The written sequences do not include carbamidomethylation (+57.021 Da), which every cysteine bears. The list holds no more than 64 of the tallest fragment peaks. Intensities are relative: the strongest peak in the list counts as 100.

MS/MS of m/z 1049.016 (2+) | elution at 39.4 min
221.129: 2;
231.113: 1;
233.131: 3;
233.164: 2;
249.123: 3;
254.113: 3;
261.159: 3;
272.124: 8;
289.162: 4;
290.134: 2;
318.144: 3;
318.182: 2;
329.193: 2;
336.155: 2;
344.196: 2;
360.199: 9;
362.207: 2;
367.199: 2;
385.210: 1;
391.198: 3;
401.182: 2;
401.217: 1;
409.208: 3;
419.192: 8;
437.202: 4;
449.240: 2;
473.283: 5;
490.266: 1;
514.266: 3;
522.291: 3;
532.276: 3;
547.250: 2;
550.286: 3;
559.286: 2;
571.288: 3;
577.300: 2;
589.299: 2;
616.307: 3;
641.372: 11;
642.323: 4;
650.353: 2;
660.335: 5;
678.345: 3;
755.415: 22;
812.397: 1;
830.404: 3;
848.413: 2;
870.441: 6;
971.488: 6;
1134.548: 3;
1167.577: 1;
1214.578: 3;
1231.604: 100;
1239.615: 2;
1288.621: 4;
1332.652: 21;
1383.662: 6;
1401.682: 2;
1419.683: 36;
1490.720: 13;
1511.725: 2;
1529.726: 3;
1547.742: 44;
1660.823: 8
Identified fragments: y11 1231.604, y15 1547.742, y13 1419.683, y7 755.415, y12 1332.652, y14 1490.720, y6 641.372, y3 360.199, b4-H2O 419.192, b3-H2O 272.124, y16 1660.823, y9 971.488, y8 870.441, b7-H2O 660.335, y4 473.283, b4 437.202, y2 289.162, int STF-H2O 318.144, b5-H2O 532.276, y10 1134.548, int FL 261.159, int TF 249.123, a4 409.208, a5 522.291, b7 678.345, y11-NH3 1214.578, y11^2 616.307, y15-H2O 1529.726, b5 550.286, b6-H2O 589.299, b3 290.134, int TFL-H2O 344.196, int TFL 362.207, b9-H2O 848.413, int FL-CO 233.164, int TF-CO 221.129, y13-H2O 1401.682, int FLG 318.182, int STF 336.155, a7 650.353, int STFL 449.240, int TF-H2O 231.113
Leading candidate: TSTFLGASTPYTDNPALANR
Chance of being right: 0.99
Modified residues: none | Chemical formula: C91H141N25O32 | Monoisotopic mass: 2096.0174 Da | Matched intensity: 87% | Backbone bonds with an ion: 15 of 19 | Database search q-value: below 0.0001 | Protein's organism: Chaetomium thermophilum | Observed mass: 2096.017 Da | Order taken from the database: T1-T3, P15-A16, N19-R20

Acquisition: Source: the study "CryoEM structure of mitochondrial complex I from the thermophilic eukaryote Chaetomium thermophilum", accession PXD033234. The specimen is from Thermochaetoides thermophila. Conditions of this sample: material: purified mitochondrial complex I. Enzyme used for proteolysis: trypsin. Recorded with HCD fragmentation (instrument: Orbitrap Fusion Lumos).